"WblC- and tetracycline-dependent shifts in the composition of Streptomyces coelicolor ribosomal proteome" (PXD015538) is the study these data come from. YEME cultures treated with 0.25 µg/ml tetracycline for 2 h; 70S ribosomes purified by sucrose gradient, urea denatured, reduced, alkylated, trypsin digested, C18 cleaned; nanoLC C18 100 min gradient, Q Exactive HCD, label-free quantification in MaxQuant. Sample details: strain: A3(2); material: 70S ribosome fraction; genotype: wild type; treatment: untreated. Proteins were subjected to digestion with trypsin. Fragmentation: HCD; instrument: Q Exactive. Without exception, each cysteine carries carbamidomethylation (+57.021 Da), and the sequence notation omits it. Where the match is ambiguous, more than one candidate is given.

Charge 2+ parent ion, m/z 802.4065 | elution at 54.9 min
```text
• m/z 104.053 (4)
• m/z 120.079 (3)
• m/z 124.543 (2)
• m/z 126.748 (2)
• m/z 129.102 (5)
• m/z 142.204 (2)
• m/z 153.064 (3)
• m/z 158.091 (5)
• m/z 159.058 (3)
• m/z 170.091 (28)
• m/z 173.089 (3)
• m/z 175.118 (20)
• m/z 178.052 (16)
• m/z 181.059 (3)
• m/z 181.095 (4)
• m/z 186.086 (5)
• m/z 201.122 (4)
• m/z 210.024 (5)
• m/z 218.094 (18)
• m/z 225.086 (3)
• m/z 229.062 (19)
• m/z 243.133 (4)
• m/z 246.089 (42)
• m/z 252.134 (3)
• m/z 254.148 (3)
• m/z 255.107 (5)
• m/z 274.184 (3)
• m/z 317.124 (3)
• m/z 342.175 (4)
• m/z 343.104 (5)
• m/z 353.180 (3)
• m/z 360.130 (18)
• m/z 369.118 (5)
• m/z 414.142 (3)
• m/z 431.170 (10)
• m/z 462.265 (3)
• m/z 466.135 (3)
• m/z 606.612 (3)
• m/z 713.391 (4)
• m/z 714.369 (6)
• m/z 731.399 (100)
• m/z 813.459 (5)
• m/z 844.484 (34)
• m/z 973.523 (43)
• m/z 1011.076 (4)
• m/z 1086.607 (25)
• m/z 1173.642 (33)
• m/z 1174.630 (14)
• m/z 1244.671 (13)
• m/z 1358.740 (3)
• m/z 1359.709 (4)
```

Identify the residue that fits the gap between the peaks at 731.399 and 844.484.
The match is leucine or isoleucine (L/I): gap 113.085, residue mass 113.084.

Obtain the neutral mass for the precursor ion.
The m/z less the proton mass (1.00728), all multiplied by 2, is 1602.798 Da.

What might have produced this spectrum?
NMNASLELPTATSVR
P(correct): 99%

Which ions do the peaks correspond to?
y1 (175.118), y2 (274.184), y4 (462.265), y7 (731.399), y8 (844.484), y9 (973.523), y10 (1086.607), y11 (1173.642), y12 (1244.671), b2 (246.089), b3 (360.130), b4 (431.170), y1-NH3 (158.091), y7-H2O (713.391), y7-NH3 (714.369), b2-NH3 (229.062), b3-NH3 (343.104), b4-NH3 (414.142), a2 (218.094), internal-TA (173.089), internal-NA (186.086), internal-SL (201.122), internal-LE (243.133), internal-MNA (317.124), imm M (104.053)

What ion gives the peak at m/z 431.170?
m/z 431.170 is b4: the first 4 residues (NMNA), charge 1+.

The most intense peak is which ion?
The annotation at m/z 731.399 is y7, which stands for the last 7 residues (PTATSVR), charge 1+.

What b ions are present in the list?
b2, b3 and b4.

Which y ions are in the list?
y1, y2, y4, y7, y8, y9, y10, y11 and y12.